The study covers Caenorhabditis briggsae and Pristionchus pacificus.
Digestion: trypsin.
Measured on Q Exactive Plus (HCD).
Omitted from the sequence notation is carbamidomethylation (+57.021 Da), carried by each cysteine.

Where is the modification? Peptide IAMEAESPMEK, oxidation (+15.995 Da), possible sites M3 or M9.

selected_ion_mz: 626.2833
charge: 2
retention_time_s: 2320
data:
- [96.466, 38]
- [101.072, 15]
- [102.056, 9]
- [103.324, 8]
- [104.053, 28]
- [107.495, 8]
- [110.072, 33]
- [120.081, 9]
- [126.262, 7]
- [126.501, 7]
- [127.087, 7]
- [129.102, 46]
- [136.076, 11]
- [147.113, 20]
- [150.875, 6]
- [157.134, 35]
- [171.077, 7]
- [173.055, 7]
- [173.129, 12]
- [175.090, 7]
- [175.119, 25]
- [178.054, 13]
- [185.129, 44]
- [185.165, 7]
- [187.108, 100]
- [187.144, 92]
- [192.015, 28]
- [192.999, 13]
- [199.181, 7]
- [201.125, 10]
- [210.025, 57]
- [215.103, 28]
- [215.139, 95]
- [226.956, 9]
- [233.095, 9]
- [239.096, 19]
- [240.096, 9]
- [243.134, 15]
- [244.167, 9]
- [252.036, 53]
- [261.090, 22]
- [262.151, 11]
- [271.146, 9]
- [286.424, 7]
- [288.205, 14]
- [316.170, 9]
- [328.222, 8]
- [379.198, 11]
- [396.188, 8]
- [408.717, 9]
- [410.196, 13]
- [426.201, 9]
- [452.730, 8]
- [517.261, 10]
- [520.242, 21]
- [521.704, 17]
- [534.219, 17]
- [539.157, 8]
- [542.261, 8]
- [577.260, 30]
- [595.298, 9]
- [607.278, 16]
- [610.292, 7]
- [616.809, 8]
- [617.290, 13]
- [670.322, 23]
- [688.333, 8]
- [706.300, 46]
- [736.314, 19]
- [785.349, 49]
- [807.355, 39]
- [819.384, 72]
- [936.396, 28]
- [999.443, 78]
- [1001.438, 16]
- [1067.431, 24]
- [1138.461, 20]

The modification is assigned to M9: IAMEAESPM[Oxidation]EK. When tested against y4+ at 520.242, y7+ at 807.355 and y8+ at 936.396, the placement at M9 holds and the placement at M3 does not.

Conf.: very high
Ion assignments:
147.113: y1+ +K
520.242: y4+ +PM[Oxidation]E
607.278: y5+ +S
736.314: y6+ +E
807.355: y7+ +A
936.396: y8+ +E
1067.431: y9+ +M
534.219: y9++
1138.461: y10+ +A
185.129: b2+ +IA
316.170: b3+ +M
129.102: y1-H2O+
157.134: a2+
617.290: precursor-H2O++
102.056: immonium E
104.053: immonium M